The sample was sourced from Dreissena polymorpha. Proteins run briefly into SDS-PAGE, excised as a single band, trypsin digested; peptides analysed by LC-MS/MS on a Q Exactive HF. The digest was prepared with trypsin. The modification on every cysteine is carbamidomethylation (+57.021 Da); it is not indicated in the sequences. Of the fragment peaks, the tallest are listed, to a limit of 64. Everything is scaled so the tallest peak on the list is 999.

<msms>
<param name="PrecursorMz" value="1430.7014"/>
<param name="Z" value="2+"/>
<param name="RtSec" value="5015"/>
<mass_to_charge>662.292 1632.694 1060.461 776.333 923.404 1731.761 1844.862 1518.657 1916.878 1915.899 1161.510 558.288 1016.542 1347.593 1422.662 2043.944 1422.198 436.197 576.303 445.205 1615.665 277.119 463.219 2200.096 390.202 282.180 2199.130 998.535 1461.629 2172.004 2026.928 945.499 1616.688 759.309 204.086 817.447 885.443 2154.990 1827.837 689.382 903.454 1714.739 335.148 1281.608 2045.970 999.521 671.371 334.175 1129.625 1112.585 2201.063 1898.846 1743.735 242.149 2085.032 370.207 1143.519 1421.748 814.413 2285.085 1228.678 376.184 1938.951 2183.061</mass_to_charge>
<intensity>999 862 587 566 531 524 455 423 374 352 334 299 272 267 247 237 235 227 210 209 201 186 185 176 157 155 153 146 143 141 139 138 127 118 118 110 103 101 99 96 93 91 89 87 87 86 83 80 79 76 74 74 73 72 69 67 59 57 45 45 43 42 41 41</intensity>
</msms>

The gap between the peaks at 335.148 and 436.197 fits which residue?
Taking the difference yields 101.049, in agreement with threonine (T), residue mass 101.048.

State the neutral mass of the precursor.
Taking the proton mass 1.00728 off the m/z and then multiplying by 2 gives 2859.388 Da.

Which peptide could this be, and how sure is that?
ISVFELQQALVNGNWTHFNPETCR (prob. 99%)

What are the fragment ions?
242.149 int. LQ, 277.119 int. FE, 282.180 b3-H2O, 334.175 int. SVF, 335.148 y2, 370.207 int. LQQ, 376.184 int. VFE, 390.202 int. FEL, 436.197 y3, 463.219 int. SVFE, 558.288 b5-H2O, 576.303 b5, 662.292 y5, 671.371 b6-H2O, 689.382 b6, 759.309 y6-NH3, 776.333 y6, 817.447 b7, 923.404 y7, 945.499 b8, 998.535 b9-H2O, 999.521 b9-NH3, 1016.542 b9, 1060.461 y8, 1112.585 b10-NH3, 1129.625 b10, 1161.510 y9, 1228.678 b11, 1347.593 y10, 1422.198 parent-NH3^2, 1461.629 y11, 1518.657 y12, 1615.665 y13-NH3, 1632.694 y13, 1714.739 y14-NH3, 1731.761 y14, 1827.837 y15-NH3, 1844.862 y15, 1898.846 y16-NH3, 1915.899 y16, 2026.928 y17-NH3, 2043.944 y17, 2085.032 b18, 2154.990 y18-NH3, 2172.004 y18, 2285.085 y19

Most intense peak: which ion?
m/z 662.292: y5, the last 5 residues (PETCR), charge 1+.

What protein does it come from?
EF-hand domain-containing protein (DPMN_069916, A0A9D4BVA5), residues 75 to 98.